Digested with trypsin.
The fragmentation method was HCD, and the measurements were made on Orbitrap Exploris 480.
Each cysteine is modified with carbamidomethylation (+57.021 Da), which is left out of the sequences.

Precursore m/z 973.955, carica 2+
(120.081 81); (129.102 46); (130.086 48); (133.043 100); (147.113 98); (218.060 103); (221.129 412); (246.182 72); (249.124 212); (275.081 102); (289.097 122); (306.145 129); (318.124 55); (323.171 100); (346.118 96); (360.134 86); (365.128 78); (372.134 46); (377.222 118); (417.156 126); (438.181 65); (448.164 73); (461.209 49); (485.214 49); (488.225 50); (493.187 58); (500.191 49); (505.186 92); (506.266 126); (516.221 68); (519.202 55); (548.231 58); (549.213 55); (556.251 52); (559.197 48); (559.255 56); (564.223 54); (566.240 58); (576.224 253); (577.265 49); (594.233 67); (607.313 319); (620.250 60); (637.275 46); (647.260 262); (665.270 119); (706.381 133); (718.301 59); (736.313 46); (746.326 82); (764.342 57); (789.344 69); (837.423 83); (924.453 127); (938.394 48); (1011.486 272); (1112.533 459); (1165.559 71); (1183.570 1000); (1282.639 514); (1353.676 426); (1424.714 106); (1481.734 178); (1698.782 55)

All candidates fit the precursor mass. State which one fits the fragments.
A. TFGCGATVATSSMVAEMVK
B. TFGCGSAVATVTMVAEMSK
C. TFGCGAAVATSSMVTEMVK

TFGCGAAVATSSMVTEMVK, listed as C. In terms of matched b and y ions, the counts are 11 for A, 6 for B and 21 for C.

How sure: 99%
Ion assignments: 1183.570 [y11], 1282.639 [y12], 1112.533 [y10], 1353.676 [y13], 221.129 [a2], 607.313 [y5], 1011.486 [y9], 647.260 [b7-H2O], 576.224 [b6-H2O], 249.124 [b2], 1481.734 [y15], 706.381 [y6], 306.145 [b3], 924.453 [y8], 506.266 [y4], 289.097 [CGA internal], 665.270 [b7], 377.222 [y3], 1424.714 [y14], 218.060 [GC internal], 275.081 [GCG internal], 133.043 [immonium C(cam)], 147.113 [y1], 346.118 [GCGA internal], 505.186 [b5-H2O], 360.134 [CGAA internal], 837.423 [y7], 746.326 [b8-H2O], 120.081 [immonium F], 365.128 [FGC internal], 448.164 [b4-H2O], 246.182 [y2], 1165.559 [y11-H2O], 594.233 [b6], 566.240 [a6], 764.342 [b8], 1698.782 [y17], 461.209 [MVTE internal], 130.086 [y1-NH3], 129.102 [y1-H2O], 637.275 [a7]